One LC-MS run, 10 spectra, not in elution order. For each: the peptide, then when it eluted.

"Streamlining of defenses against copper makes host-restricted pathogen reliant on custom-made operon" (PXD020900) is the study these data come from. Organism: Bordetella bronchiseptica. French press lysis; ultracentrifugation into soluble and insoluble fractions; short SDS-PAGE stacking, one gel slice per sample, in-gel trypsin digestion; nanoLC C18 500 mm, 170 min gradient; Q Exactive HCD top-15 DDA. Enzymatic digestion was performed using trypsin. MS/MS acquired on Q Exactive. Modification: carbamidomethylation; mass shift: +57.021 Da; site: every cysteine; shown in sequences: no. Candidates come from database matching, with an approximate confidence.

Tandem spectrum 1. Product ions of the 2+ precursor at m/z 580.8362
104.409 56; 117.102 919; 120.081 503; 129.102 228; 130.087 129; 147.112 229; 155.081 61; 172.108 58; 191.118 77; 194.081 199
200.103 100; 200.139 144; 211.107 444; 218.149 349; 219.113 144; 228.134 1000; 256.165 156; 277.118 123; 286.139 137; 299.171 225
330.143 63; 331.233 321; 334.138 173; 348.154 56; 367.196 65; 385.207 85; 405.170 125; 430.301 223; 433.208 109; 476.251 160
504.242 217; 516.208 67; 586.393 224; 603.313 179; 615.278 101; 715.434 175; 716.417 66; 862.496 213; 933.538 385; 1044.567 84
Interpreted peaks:
y1 147.112
y2 218.149
y3 331.233
y4 430.301
y6 586.393
y7 715.434
y8 862.496
y9 933.538
b2 228.134
b3 299.171
y1-H2O 129.102
y1-NH3 130.087
y10-NH3 1044.567
b2-NH3 211.107
b6-NH3 615.278
a2 200.139
internal QA-CO 172.108
internal AF-CO 191.118
internal QA 200.103
internal AF 219.113
internal GVV 256.165
internal FE 277.118
internal EGV 286.139
internal AFE-H2O 330.143
internal FEG 334.138
internal AFE 348.154
internal EGVV 385.207
internal FEGV 433.208
F immonium 120.081
Peptide call: VQAFEGVVIAK
P(correct): 99%
Competing matches: n/a
Retention time: 139.1 min

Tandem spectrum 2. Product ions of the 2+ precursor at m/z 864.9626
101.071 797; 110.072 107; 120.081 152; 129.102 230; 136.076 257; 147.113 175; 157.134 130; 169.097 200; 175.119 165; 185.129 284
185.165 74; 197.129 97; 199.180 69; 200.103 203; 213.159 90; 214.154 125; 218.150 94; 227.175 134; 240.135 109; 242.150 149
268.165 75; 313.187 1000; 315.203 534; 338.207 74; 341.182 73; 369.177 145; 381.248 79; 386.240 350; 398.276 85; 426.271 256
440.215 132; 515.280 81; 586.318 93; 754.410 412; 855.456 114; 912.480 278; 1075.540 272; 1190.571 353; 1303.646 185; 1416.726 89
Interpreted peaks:
y1 147.113
y2 218.150
y3 315.203
y4 386.240
y5 515.280
y6 586.318
y8 754.410
y9 855.456
y10 912.480
y11 1075.540
y12 1190.571
y13 1303.646
y14 1416.726
b2 185.129
b3 313.187
b4 426.271
y1-H2O 129.102
a2 157.134
a4 398.276
internal PA 169.097
internal LL-CO 199.180
internal AQ 200.103
internal QL-CO 214.154
internal LL 227.175
internal PAA 240.135
internal QL 242.150
internal TPAA 341.182
internal PAAE 369.177
internal PAAEA 440.215
Q immonium 101.071
Y immonium 136.076
Peptide call: LAQLLDYGTPAAEAPAK
P(correct): 99%
Competing matches: n/a
Retention time: 162.1 min

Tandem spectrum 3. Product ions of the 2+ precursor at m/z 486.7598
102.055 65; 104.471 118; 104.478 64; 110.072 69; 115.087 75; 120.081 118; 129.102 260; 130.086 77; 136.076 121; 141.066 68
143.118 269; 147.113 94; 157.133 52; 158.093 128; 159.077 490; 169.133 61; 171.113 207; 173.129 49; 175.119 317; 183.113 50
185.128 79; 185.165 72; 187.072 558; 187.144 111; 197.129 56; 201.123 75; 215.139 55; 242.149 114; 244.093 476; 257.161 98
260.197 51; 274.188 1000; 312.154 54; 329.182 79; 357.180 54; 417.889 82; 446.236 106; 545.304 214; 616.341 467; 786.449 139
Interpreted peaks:
y1 175.119
y2 274.188
y4 446.236
y5 545.304
y6 616.341
y8 786.449
b2 187.072
b3 244.093
b4 357.180
y1-NH3 158.093
y2-NH3 257.161
a2 159.077
a4 329.182
internal GL-CO 143.118
internal LA-CO 157.133
internal GL 171.113
internal LA 185.128
internal AGL 242.149
Peptide call: DAGLAVGDVR
P(correct): 99%
Competing matches: n/a
Retention time: 99.2 min

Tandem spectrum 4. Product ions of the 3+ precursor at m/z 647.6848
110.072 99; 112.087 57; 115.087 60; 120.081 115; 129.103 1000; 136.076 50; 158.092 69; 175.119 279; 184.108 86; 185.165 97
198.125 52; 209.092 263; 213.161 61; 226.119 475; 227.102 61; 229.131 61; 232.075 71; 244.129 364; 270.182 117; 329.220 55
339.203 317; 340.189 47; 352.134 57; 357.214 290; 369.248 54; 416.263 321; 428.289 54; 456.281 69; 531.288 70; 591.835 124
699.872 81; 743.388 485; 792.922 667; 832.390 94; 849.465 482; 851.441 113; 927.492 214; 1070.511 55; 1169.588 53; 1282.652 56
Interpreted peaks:
y1 175.119
y4 416.263
y5 531.288
y9 927.492
y13^2 699.872
y14^2 743.388
y15^2 792.922
y16^2 849.465
b2 244.129
b3 357.214
b4 456.281
y1-NH3 158.092
y2-NH3 229.131
b2-H2O 226.119
b2-NH3 227.102
b3-H2O 339.203
b3-NH3 340.189
a3 329.220
a4 428.289
internal LV-CO 185.165
internal LV 213.161
R-NH3 immonium 112.087
Peptide call: DKLVSSEVRPAVEDAVAR
P(correct): 99%
Competing matches: n/a
Retention time: 112.0 min

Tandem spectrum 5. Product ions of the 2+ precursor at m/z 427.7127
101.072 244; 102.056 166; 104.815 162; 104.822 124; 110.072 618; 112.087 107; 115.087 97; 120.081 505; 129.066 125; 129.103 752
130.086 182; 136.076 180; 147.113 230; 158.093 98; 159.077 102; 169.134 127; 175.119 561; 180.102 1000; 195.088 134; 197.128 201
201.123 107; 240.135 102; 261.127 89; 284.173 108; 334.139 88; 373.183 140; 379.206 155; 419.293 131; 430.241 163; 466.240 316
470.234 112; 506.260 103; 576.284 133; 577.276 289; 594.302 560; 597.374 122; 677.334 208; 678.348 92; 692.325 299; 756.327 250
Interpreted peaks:
y1 175.119
y3 379.206
y4 466.240
y5 594.302
b2 261.127
y1-NH3 158.093
y5-H2O 576.284
y5-NH3 577.276
y6-CH4SO 677.334
b2-CH4SO 197.128
Q immonium 101.072
R-NH3 immonium 112.087
F immonium 120.081
Peptide call: LM[Oxidation]QSGFR
P(correct): 98%
Competing matches: n/a
Retention time: 40.2 min

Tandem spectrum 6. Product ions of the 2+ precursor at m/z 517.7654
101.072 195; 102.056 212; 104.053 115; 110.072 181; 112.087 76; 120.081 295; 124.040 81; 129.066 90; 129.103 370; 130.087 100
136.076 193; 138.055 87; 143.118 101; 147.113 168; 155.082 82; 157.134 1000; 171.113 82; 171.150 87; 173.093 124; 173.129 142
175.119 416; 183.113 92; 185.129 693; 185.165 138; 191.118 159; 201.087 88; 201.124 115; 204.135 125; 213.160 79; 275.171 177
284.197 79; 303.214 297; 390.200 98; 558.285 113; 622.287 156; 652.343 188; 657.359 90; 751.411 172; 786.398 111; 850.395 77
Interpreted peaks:
y1 147.113
y2 204.135
y3 275.171
y6 622.287
y8 850.395
b2 185.129
y1-H2O 129.103
y1-NH3 130.087
y6-CH4SO 558.285
y7-CH4SO 657.359
y8-CH4SO 786.398
a2 157.134
E immonium 102.056
M immonium 104.053
Peptide call: ALEVAM[Oxidation]EAGK
P(correct): 98%
Competing matches: n/a
Retention time: 60.4 min

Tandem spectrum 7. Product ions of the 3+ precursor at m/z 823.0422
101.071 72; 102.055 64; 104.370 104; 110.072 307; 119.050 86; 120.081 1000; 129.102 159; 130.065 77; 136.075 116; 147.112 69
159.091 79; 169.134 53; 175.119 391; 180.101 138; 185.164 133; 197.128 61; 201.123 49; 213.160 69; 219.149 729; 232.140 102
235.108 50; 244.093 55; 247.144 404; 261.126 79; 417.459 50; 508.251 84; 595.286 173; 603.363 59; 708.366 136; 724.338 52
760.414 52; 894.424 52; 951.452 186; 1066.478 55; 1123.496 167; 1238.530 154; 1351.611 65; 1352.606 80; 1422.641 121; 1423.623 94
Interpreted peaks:
y1 175.119
y4 508.251
y5 595.286
y6 708.366
y8 894.424
y9 951.452
y10 1066.478
y11 1123.496
y12 1238.530
y13 1351.611
y14 1422.641
b2 247.144
a2 219.149
internal VL-CO 185.164
internal LS 201.123
internal VL 213.160
internal SF 235.108
internal GGE 244.093
internal LM[Oxidation] 261.126
E immonium 102.055
H immonium 110.072
F immonium 120.081
y13 M+1 1352.606
Peptide call: FVLM[Oxidation]NTEGHALDGDGGELSFADR
P(correct): 99%
Competing matches: n/a
Retention time: 176.9 min

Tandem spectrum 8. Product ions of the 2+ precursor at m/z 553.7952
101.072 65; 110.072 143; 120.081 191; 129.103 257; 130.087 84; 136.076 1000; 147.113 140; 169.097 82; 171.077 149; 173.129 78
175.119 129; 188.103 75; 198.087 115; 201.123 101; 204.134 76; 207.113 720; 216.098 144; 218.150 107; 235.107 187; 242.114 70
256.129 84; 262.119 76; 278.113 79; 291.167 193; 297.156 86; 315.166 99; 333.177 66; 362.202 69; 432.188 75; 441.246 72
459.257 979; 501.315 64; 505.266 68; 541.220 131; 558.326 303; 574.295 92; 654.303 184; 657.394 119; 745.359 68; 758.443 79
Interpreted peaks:
y1 147.113
y2 204.134
y3 291.167
y4 362.202
y5 459.257
y6 558.326
y7 657.394
y8 758.443
b2 235.107
y1-H2O 129.103
y1-NH3 130.087
y5-H2O 441.246
b4-H2O 432.188
a2 207.113
internal PA 169.097
internal TV-CO 173.129
internal NT-CO 188.103
internal NT-H2O 198.087
internal TV 201.123
internal NT 216.098
internal PAS 256.129
internal YN 278.113
internal NTV-H2O 297.156
internal NTV 315.166
Y immonium 136.076
Peptide call: AYNTVVPASGK
P(correct): 99%
Competing matches: n/a
Retention time: 65.9 min

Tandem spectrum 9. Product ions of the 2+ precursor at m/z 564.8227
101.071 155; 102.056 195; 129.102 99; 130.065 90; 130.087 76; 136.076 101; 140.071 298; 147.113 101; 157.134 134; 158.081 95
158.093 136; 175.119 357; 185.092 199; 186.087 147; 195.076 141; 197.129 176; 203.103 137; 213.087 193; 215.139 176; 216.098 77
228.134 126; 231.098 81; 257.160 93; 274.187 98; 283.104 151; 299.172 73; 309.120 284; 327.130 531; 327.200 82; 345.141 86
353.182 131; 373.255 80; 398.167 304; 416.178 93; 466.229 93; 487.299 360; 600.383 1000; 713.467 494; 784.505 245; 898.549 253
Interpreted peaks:
y1 175.119
y2 274.187
y3 373.255
y4 487.299
y5 600.383
y6 713.467
y7 784.505
y8 898.549
b2 231.098
b3 345.141
b4 416.178
y1-NH3 158.093
y2-NH3 257.160
b2-H2O 213.087
b3-H2O 327.130
b4-H2O 398.167
a1 102.056
a2 203.103
internal NA 186.087
internal TN 216.098
internal IN 228.134
internal NAI 299.172
Peptide call: ETNAIINVVR
P(correct): 99%
Competing matches: n/a
Retention time: 121.5 min

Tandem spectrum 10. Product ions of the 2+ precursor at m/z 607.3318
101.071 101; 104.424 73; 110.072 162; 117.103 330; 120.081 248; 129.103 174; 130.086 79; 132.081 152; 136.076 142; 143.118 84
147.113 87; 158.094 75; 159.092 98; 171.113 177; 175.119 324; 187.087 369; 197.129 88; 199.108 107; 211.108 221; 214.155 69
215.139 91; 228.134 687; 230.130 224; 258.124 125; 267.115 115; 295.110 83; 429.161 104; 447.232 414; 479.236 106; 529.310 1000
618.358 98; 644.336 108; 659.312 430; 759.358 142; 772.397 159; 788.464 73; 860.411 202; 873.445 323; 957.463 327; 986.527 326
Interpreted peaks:
y1 175.119
y4 447.232
y6 659.312
y7 772.397
y8 873.445
y9 986.527
b2 228.134
y1-NH3 158.094
b2-NH3 211.108
Q immonium 101.071
Peptide call: VQITLPDGSQR
P(correct): 99%
Competing matches: n/a
Probably co-isolated: AWPTDDPGLSR, 2+, precursor 607.79. Ions: b2 258.124, y5 529.310, y6 644.336, y8 860.411, y9 957.463
Retention time: 118.2 min